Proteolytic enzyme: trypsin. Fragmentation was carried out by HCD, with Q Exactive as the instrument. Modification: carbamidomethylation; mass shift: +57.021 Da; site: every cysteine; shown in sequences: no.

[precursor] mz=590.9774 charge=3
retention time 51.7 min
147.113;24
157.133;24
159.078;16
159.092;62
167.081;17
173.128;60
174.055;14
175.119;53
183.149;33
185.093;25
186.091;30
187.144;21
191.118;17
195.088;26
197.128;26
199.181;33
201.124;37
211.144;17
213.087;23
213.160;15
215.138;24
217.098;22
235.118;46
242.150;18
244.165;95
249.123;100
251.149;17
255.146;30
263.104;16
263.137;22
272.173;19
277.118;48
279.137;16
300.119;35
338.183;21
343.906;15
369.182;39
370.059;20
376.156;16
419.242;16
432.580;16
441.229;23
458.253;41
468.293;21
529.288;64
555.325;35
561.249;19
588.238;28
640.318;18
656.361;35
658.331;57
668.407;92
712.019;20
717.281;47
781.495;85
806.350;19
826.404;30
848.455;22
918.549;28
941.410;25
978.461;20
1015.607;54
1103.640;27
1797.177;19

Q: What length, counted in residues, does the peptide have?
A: Number of residues: 16.

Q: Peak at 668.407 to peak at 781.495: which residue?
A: The step is 113.088; leucine or isoleucine (L/I) has residue mass 113.084 and matches it.

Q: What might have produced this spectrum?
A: FEFSASSPHLLSPVPR
Confidence: confident, 99%
Other contenders: nothing close

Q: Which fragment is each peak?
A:
175.119 → y1
272.173 → y2
468.293 → y4
555.325 → y5
668.407 → y6
781.495 → y7
918.549 → y8
1015.607 → y9
277.118 → b2
255.146 → y2-17
249.123 → a2